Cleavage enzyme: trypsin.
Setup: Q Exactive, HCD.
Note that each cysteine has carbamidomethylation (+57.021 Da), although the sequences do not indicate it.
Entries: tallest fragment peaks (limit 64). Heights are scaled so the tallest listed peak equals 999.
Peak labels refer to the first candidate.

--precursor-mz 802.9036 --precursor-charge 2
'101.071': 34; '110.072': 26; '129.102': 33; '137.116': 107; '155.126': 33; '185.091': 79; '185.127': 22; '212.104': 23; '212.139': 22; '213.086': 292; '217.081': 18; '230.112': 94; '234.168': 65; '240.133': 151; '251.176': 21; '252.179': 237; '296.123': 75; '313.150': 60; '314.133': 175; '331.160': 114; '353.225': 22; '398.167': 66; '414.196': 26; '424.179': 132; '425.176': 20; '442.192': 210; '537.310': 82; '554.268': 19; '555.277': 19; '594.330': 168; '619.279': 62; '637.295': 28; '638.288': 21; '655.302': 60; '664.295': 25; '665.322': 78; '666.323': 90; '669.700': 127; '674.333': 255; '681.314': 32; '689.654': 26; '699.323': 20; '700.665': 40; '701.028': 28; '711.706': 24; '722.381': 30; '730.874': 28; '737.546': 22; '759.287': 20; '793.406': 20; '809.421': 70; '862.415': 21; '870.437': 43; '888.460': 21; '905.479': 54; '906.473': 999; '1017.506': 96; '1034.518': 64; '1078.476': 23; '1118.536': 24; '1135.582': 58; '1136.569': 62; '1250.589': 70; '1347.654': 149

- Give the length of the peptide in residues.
  16 residues long.

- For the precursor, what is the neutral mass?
  1603.793 Da, where the mass equals 2 times (m/z − 1.00728).

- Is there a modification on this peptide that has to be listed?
  Yes, this peptide carries a heavy SILAC label on K16.

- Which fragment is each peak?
  155.126: y1 +K[Label:13C(6)15N(2)], 252.179: y2 +P, 353.225: y3 +T, 537.310: y5 +PS, 594.330: y6 +G, 722.381: y7 +Q, 809.421: y8 +S, 906.473: y9 +P, 1135.582: y11 +TQ, 1347.654: y13 +PD, 674.333: y13++, 730.874: y14++ +L, 699.323: b7, 137.116: y1-H2O, 234.168: y2-H2O, 888.460: y9-H2O, 1017.506: y10-NH3, 665.322: y13-H2O++, 240.133: b3-H2O, 681.314: b7-H2O, 185.091: int(PS), 212.104: int(TQ-H2O), 213.086: int(PD), 217.081: int(DT), 230.112: int(TQ), 296.123: int(PDT-H2O), 313.150: int(QPS), 314.133: int(PDT), 414.196: int(TQPS), 442.192: int(PDTQ), 101.071: immonium Q

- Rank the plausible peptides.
  GSLPDTQPSQGPSTPK[Label:13C(6)15N(2)] (very strong, 99%)

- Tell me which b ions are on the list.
  b7.

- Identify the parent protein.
  Kinesin-like protein KIF18B (KIF18B, Q86Y91), residues 661 to 676.

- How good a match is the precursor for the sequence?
  theoretical_mz=802.9039; error=-0.4 ppm.